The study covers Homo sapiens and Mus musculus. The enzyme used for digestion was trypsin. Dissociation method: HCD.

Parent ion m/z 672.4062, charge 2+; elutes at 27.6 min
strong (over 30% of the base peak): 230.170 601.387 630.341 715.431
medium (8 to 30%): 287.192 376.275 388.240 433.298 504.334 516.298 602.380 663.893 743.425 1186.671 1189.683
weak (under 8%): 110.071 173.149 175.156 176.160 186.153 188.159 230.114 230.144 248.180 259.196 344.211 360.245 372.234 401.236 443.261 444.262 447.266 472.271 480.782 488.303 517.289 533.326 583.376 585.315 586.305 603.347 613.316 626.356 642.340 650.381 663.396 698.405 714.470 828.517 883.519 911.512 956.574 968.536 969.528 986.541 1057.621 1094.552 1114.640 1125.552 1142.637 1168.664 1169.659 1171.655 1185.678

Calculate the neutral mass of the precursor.
The neutral mass is 1342.798 Da, from (m/z − 1.00728) × 2.

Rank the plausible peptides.
[+229.1629]-GTQNIPAGK[+229.1629], 99%

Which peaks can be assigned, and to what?
376.275 = y1 | 433.298 = y2 | 504.334 = y3 | 601.387 = y4 | 714.470 = y5 | 828.517 = y6 | 956.574 = y7 | 1057.621 = y8 | 287.192 = b1 | 388.240 = b2 | 516.298 = b3 | 630.341 = b4 | 743.425 = b5 | 911.512 = b7 | 968.536 = b8 | 583.376 = y4-18 | 613.316 = b4-17 | 259.196 = a1 | 360.245 = a2 | 488.303 = a3 | 715.431 = a5 | 883.519 = a7 | 663.396 = precursor-18^2 | 663.893 = precursor-17^2 | 230.114 = int. TQ | 230.170 = tag ion

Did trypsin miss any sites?
Count: 0.